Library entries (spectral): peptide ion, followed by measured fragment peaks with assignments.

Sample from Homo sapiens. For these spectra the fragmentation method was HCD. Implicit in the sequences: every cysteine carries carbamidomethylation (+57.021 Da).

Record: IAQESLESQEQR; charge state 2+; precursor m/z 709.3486
976.470 <100.0%> [y8]
776.354 <90.6%> [y6]
647.312 <79.1%> [y5]
1105.513 <72.4%> [y9]
480.291 <57.1%>
101.072 <55.3%> [Imm-Q]
889.437 <47.7%> [y7]
608.285 <40.4%> [y10-H2O++]
185.129 <33.3%> [b2]
258.109 <29.6%> [internal-QE]
313.188 <28.4%> [b3]
303.179 <28.4%> [y2]
200.103 <27.9%> [internal-AQ]
157.134 <26.8%> [a2]
744.879 <26.6%>
215.139 <21.7%> [internal-LE-CO]
243.134 <20.3%> [internal-LE]
560.281 <19.9%> [y4]
748.865 <18.8%>
175.119 <18.4%> [y1]
481.303 <18.3%>
1233.568 <17.3%> [y10]
432.220 <15.5%> [y3]
326.171 <15.0%>
1304.600 <14.9%> [y11]
1216.554 <14.6%> [y10-NH3]
1087.498 <14.4%> [y9-H2O]
136.076 <12.9%>
1176.559 <12.8%>
129.103 <12.5%>
241.082 <12.4%>
284.171 <12.4%>
201.124 <12.3%> [internal-SL]
345.140 <12.0%> [internal-QES]
329.146 <11.9%> [internal-AQE]
102.056 <11.0%> [Imm-E]
230.114 <10.8%> [internal-QE-CO]
758.340 <10.2%> [y6-H2O]
240.100 <10.1%> [internal-QE-H2O]
312.157 <9.3%> [internal-ESL-H2O]
442.232 <9.3%> [b4]
213.088 <9.1%>
959.441 <8.9%> [y8-NH3]
700.340 <8.8%> [prec-H2O++]
328.114 <8.4%>
266.159 <8.2%>
958.452 <7.9%> [y8-H2O]
181.139 <7.9%>
362.204 <7.7%>
327.130 <7.7%> [internal-QES-H2O]
413.204 <7.5%>
197.129 <7.5%>
183.077 <7.4%>
599.278 <7.4%>
395.193 <7.1%>
137.116 <7.1%>
1306.599 <6.8%>
173.129 <6.7%> [internal-SL-CO]
441.198 <6.7%>
169.134 <6.7%>
204.135 <6.5%>
961.451 <6.5%>
1075.496 <6.2%>
884.441 <6.2%>
888.420 <6.2%>
423.190 <6.2%>
832.410 <6.1%>
511.251 <6.0%> [b5-H2O]
1177.531 <5.9%>
129.066 <5.8%>
250.119 <5.8%>
216.098 <5.7%> [internal-SQ]
827.376 <5.7%>
940.463 <5.5%>
491.245 <5.4%>
195.077 <5.1%>
604.330 <5.0%>
272.173 <4.7%>
312.121 <4.7%>
561.277 <4.6%>
778.374 <4.5%>
630.285 <3.2%> [y5-NH3]
726.337 <3.2%>
718.387 <3.0%>
435.224 <3.0%>
330.165 <3.0%> [internal-ESL]
199.072 <3.0%>
212.104 <2.9%>
783.389 <2.9%>
529.264 <2.9%> [b5]
133.128 <2.9%>
104.054 <2.9%>
699.836 <2.8%>
1159.534 <2.8%>
815.390 <2.8%>
344.128 <2.8%>
659.308 <2.7%>
908.343 <2.7%>
440.213 <2.7%>
587.273 <2.7%>
Estimated probability: 0.99

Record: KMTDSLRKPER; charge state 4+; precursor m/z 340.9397
466.253 <100.0%>
158.060 <54.7%>
136.076 <52.1%>
551.305 <49.7%> [y9++]
129.103 <48.5%>
170.060 <44.3%>
288.203 <42.0%>
518.257 <35.9%>
443.268 <26.2%> [y7++]
500.782 <25.6%> [y8++]
175.119 <21.9%> [y1]
440.233 <18.9%>
403.230 <18.3%>
432.247 <17.8%>
336.683 <16.9%> [prec-NH3++++]
375.704 <12.9%>
295.847 <12.2%> [y7+++]
243.149 <11.4%>
232.141 <11.3%>
186.124 <11.3%>
369.200 <10.9%>
130.065 <10.6%>
336.934 <10.5%> [prec-NH3++++ isotope]
233.630 <10.0%>
272.172 <8.1%>
651.370 <7.4%>
401.215 <7.4%> [y3]
255.149 <6.7%>
233.093 <6.6%>
411.553 <6.0%> [y10+++]
251.103 <5.8%>
332.187 <5.5%>
160.079 <5.3%>
132.081 <5.2%>
173.129 <5.2%>
542.796 <5.0%> [y9-NH3++]
119.050 <4.9%>
287.829 <4.9%>
367.873 <4.8%> [y9+++]
396.719 <4.8%>
201.126 <4.8%>
556.298 <4.7%>
293.826 <4.4%>
426.246 <4.4%>
750.401 <4.3%>
326.188 <4.3%>
399.752 <4.2%> [y6++]
235.120 <4.2%>
542.299 <4.1%> [y9-H2O++]
529.303 <4.0%>
738.404 <3.9%>
343.210 <3.7%> [y5++]
283.143 <3.7%>
663.371 <3.6%>
449.227 <3.6%>
279.098 <3.5%>
169.134 <3.4%>
285.156 <3.4%>
291.490 <3.3%>
334.697 <3.2%> [y5-NH3++]
205.100 <3.2%>
110.072 <3.2%>
491.778 <3.1%> [y8-H2O++]
434.755 <3.1%> [y7-NH3++]
198.124 <3.1%>
331.520 <3.1%>
517.299 <3.0%>
185.105 <3.0%>
167.118 <2.9%>
448.240 <2.9%>
304.162 <2.9%> [y2]
291.158 <2.9%>
147.044 <2.9%>
244.169 <2.9%>
141.103 <2.8%>
234.128 <2.8%>
215.122 <2.7%>
423.739 <2.7%>
147.113 <2.6%>
352.169 <2.6%>
423.240 <2.6%>
240.133 <2.5%>
492.272 <2.5%> [y8-NH3++]
159.092 <2.5%>
414.894 <2.4%>
414.562 <2.4%>
459.192 <2.3%> [b4-NH3]
334.847 <2.3%>
374.697 <2.2%>
250.805 <2.2%>
207.113 <2.2%>
201.110 <2.2%> [y3++]
417.240 <2.2%>
181.097 <2.1%> [b3++]
396.217 <2.1%> [b10+++]
183.113 <2.1%>
361.869 <2.1%>
332.428 <2.0%>
332.684 <2.0%>
199.108 <2.0%>
Estimated probability: 0.99

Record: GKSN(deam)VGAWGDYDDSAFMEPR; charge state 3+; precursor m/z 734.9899
679.321 <100.0%> [y5]
272.171 <86.6%> [y2]
952.412 <74.5%> [y8]
973.444 <73.3%> [b10]
136.075 <60.8%> [Imm-Y]
615.321 <53.0%> [b7]
313.024 <50.6%>
837.392 <50.2%> [y7]
532.253 <44.7%> [y4]
801.398 <41.5%> [b8]
1067.445 <39.4%> [y9]
750.360 <34.2%> [y6]
401.215 <32.0%> [y3]
120.081 <31.9%> [Imm-F]
457.250 <31.5%>
159.091 <29.5%> [Imm-W]
202.081 <27.0%>
1002.518 <26.3%>
610.328 <23.3%>
698.493 <19.9%>
856.973 <19.6%>
129.102 <19.4%>
829.539 <19.1%>
175.119 <19.0%> [y1]
953.428 <18.6%>
483.801 <18.0%>
858.428 <17.8%>
1115.605 <17.7%>
243.134 <15.9%>
279.097 <15.3%> [internal-DY]
872.878 <15.2%>
357.174 <14.6%>
514.273 <14.6%>
856.460 <14.1%>
643.380 <14.1%>
597.309 <14.0%> [b7-H2O]
429.259 <13.2%>
613.342 <13.2%>
394.123 <12.8%> [internal-DYD]
471.213 <12.7%>
599.424 <12.7%>
725.900 <12.4%>
967.599 <7.6%>
780.330 <7.6%>
943.404 <7.3%>
251.102 <7.3%> [internal-DY-CO]
1345.546 <7.2%> [y11]
244.092 <7.0%>
827.965 <7.0%>
147.113 <7.0%>
869.394 <6.9%>
110.071 <6.9%>
253.118 <6.8%>
966.603 <6.7%>
873.491 <6.7%>
1251.531 <6.5%> [b12]
1136.512 <6.4%> [b11]
924.431 <6.4%>
215.138 <6.3%>
744.434 <6.2%>
694.313 <6.2%>
729.366 <6.2%>
130.065 <6.2%>
199.181 <6.2%>
159.078 <6.2%> [internal-SA]
828.449 <5.9%>
376.147 <5.8%>
638.274 <5.7%>
219.148 <5.7%>
995.487 <5.6%>
889.429 <5.6%>
227.175 <5.6%>
769.313 <5.6%>
693.815 <5.5%>
1221.501 <5.4%>
475.221 <5.4%>
951.891 <5.3%>
219.100 <5.3%>
359.135 <5.2%> [internal-WGD]
1003.409 <5.2%>
823.344 <5.2%>
284.008 <5.1%>
400.228 <5.1%>
930.470 <5.1%>
507.223 <5.1%>
1015.964 <5.1%>
746.725 <5.1%>
1004.429 <5.1%>
1524.638 <5.1%> [b15]
1403.584 <5.0%>
1984.603 <5.0%>
571.306 <5.0%>
718.802 <5.0%>
963.444 <5.0%>
171.113 <5.0%>
478.226 <4.9%> [b10-H2O++]
484.309 <4.8%>
1091.524 <4.6%>
729.969 <4.6%>
326.143 <4.5%>
Estimated probability: 0.90

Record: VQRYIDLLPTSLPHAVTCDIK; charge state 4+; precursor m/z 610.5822
888.496 <100.0%> [b7]
775.411 <94.4%> [b6]
719.872 <92.7%> [y13++]
1040.521 <56.2%> [y9]
355.070 <55.9%>
260.197 <37.6%> [y2]
520.763 <32.7%> [y9++]
1001.581 <31.1%> [b8]
147.113 <29.9%> [y1]
480.250 <26.2%> [y13+++]
676.336 <24.8%>
268.129 <23.0%> [y4++]
286.140 <21.4%> [internal-PTS]
671.345 <21.4%> [y12++]
129.103 <20.1%> [y1-H2O]
120.081 <20.0%>
430.756 <19.5%>
806.418 <19.0%> [y7]
381.214 <16.8%>
136.076 <16.1%> [Imm-Y]
171.113 <15.8%> [internal-AV]
636.303 <15.7%> [y5]
239.095 <15.0%>
130.087 <14.8%> [y1-NH3]
299.062 <14.0%>
1179.536 <13.6%>
735.369 <12.8%> [y6]
388.209 <12.6%> [b6++]
399.224 <12.4%> [internal-LPTS]
371.229 <12.3%>
173.129 <12.1%> [internal-SL-CO]
590.274 <12.0%>
1042.508 <11.6%>
789.421 <11.3%>
110.072 <11.1%> [Imm-H]
199.108 <10.5%> [internal-PT]
199.181 <10.4%> [internal-LL-CO]
620.820 <10.2%> [y11++]
201.124 <9.8%> [internal-SL]
781.336 <9.7%>
444.752 <9.3%> [b7++]
973.584 <9.0%> [a8]
229.118 <8.8%> [internal-ID]
384.235 <8.6%> [b3]
270.146 <8.5%>
373.080 <8.3%>
133.086 <8.2%>
807.408 <8.0%>
422.242 <7.7%>
317.171 <7.5%>
710.869 <7.4%> [y13-H2O++]
353.220 <5.1%>
316.698 <4.9%>
235.120 <4.8%> [internal-PH]
704.373 <4.5%>
249.161 <4.4%>
487.292 <4.0%>
352.692 <4.0%>
472.239 <3.8%> [y8++]
215.140 <3.8%>
501.291 <3.8%> [b8++]
548.279 <3.8%>
902.501 <3.6%> [b16++]
185.165 <3.3%>
943.475 <3.3%> [y8]
894.408 <3.3%>
187.144 <3.2%>
169.097 <3.2%>
591.286 <3.1%>
725.433 <3.1%>
646.810 <3.1%>
577.311 <3.0%> [y10++]
1637.496 <3.0%>
666.297 <3.0%>
342.204 <3.0%> [internal-IDL]
1929.055 <3.0%>
214.119 <2.9%>
816.405 <2.9%>
535.253 <2.9%> [y4]
803.437 <2.9%>
225.124 <2.8%>
405.225 <2.8%> [internal-PHAV]
130.065 <2.8%>
579.296 <2.8%>
167.056 <2.7%>
519.309 <2.7%>
242.149 <2.7%>
250.121 <2.7%>
228.136 <2.6%> [b2]
353.182 <2.6%>
199.144 <2.6%>
211.399 <2.6%>
801.429 <2.6%>
211.145 <2.5%> [internal-LP]
392.187 <2.5%>
612.338 <2.4%>
622.338 <2.4%>
197.130 <2.2%>
227.176 <2.2%> [internal-LL]
200.929 <2.2%>
Estimated probability: 0.99